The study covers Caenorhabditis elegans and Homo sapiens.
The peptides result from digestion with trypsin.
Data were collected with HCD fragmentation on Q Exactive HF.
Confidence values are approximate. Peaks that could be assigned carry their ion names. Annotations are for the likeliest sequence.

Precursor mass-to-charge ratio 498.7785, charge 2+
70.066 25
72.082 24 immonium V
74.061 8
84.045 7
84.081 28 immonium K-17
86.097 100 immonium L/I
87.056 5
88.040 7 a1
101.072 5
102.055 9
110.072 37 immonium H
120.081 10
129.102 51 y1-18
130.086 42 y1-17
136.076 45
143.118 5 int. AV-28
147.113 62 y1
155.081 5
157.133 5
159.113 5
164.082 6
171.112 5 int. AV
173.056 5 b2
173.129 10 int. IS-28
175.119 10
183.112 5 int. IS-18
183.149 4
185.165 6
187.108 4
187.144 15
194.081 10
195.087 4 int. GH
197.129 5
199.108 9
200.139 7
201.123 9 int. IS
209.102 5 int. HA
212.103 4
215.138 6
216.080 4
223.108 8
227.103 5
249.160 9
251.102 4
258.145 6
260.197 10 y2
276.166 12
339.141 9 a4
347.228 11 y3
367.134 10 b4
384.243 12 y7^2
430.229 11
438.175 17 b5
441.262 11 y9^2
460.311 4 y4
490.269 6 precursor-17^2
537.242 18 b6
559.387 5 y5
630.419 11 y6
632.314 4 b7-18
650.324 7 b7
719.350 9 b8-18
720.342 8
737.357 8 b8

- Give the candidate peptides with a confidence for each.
  N(+0.98)GGHAVISIK
Conf.: 0.99

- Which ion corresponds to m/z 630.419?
  Peak at m/z 630.419, assigned y6: the last 6 residues (AVISIK), charge 1+.